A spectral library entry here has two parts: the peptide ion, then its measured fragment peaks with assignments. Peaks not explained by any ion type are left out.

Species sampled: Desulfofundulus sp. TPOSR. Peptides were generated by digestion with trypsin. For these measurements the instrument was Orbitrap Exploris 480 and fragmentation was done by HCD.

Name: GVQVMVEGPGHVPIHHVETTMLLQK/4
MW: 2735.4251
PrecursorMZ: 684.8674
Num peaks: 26
101.071 25 imm Q
104.054 8 imm M
110.072 16 imm H
129.103 100 a2+
130.086 7 y1-NH3+
147.114 17 y1+
157.097 16 b2+
257.162 7 a3+
285.157 25 b3+
498.232 39 b5-NH3+
515.258 6 b5+
600.328 11 y10++
614.325 9 b6+
646.348 7 y17+++
665.356 13 y18+++
741.396 20 y20+++
773.929 13 y13++
785.082 20 y21+++
818.103 8 y22+++
823.456 8 y14++
891.982 22 y15++
963.522 11 y8+
969.019 6 y17++
997.534 8 y18++
1062.075 7 y19++
1062.580 19 y9+
Assignment confidence: confident

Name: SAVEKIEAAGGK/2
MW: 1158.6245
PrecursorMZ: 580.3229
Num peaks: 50
102.056 2 imm E
129.103 44 y1-H2O+
130.087 8 y1-NH3+
131.082 36 a2+
143.118 4 int. AV-CO
147.113 17 y1+
159.077 53 b2+
171.113 3 int. AV
186.125 5 y2-H2O+
201.124 6 int. VE-CO
204.135 16 y2+
229.119 14 int. VE
240.135 27 b3-H2O+
243.145 2 y3-H2O+
258.146 47 b3+
261.157 30 y3+
300.158 2 int. AVE
314.170 2 int. IEA
332.194 16 y4+
357.215 4 int. VEK
359.196 4 a4+
371.231 3 int. EKI
378.719 3 y8-NH3++
387.188 12 b4+
403.232 27 y5+
442.747 21 y9-H2O++
451.753 16 y9++
470.297 2 int. VEKI
492.280 2 y10-H2O++
501.287 63 y10++
514.263 7 y6-H2O+
515.280 5 b5+
532.275 47 y6+
536.805 24 y11++
571.315 20 precursor-H2O++
610.360 6 b6-H2O+
627.349 4 y7-H2O+
628.367 14 b6+
645.358 87 y7+
755.442 4 y8-H2O+
757.411 10 b7+
773.455 76 y8+
828.455 7 b8+
884.489 14 y9-H2O+
885.476 5 y9-NH3+
899.480 6 b9+
902.498 100 y9+
956.505 3 b10+
1001.568 34 y10+
1013.534 4 b11+
Assignment confidence: confident